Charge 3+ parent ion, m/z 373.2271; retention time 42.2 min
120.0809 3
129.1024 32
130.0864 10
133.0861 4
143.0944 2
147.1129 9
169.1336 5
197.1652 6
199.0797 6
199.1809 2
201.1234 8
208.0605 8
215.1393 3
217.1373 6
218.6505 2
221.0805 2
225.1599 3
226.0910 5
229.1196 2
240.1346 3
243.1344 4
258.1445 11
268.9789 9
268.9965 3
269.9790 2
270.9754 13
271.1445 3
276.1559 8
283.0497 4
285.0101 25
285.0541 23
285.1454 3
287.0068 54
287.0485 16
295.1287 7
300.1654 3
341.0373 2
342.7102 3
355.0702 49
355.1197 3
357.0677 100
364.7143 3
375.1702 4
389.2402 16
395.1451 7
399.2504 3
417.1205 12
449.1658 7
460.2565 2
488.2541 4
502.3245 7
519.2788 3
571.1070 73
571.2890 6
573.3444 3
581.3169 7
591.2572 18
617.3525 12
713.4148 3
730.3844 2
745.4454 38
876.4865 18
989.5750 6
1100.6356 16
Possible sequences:
* KIMKDILEK: 99%
PTMs: none | Calculated monoisotopic mass: 1116.6577 Da | Explained intensity: 24% | Protein match: Heat shock protein HSP 90-alpha (HSP90AA1, P07900) | Location: 573-581 | Residues whose order the peaks leave open: none
Ions assigned:
  129.1024 y1-H2O+
  130.0864 y1-NH3+
  147.1129 y1+
  225.1599 b2-NH3+
  258.1445 y2-H2O+
  276.1559 y2+
  300.1654 b5-NH3++
  364.7143 y6-NH3++
  389.2402 y3+
  502.3245 y4+
  617.3525 y5+
  745.4454 y6+
  876.4865 y7+
  989.5750 y8+

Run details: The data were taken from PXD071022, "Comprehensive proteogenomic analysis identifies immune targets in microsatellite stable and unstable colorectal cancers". The sample is from Homo sapiens. No digest: the peptides were measured without adding a protease. Analysis was carried out on Orbitrap Ascend.